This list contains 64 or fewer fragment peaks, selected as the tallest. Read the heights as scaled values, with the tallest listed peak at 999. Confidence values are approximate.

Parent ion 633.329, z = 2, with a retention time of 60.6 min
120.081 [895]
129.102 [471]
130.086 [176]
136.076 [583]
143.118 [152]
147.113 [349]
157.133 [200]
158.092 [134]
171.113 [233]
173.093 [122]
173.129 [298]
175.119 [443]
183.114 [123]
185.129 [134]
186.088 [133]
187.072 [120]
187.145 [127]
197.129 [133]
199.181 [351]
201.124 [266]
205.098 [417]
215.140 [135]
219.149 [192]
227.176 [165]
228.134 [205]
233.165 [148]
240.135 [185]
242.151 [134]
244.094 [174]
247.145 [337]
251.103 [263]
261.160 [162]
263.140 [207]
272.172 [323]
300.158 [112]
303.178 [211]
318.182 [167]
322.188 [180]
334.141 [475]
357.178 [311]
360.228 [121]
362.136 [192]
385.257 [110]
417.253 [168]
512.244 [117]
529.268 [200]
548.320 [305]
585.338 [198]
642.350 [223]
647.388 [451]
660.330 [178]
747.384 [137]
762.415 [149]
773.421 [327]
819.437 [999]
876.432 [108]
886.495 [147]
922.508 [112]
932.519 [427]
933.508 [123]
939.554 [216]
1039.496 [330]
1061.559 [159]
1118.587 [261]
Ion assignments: 175.119: y1 | 272.172: y2 | 385.257: y3 | 548.320: y4 | 647.388: y5 | 762.415: y6 | 819.437: y7 | 932.519: y8 | 1061.559: y9 | 1118.587: y10 | 205.098: b2 | 334.141: b3 | 158.092: y1-NH3 | 300.158: int(GEI) | 357.178: int(GEIG) | 120.081: F immonium | 136.076: Y immonium
Best match: FGEIGDVYIPR [90%]
PTMs: none; Molecular formula: C59H88N14O17; Explained intensity: 42%; Bonds covered: 10 of 10; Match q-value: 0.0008

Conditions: Proteolysis: trypsin. Data acquired on Orbitrap Fusion Lumos.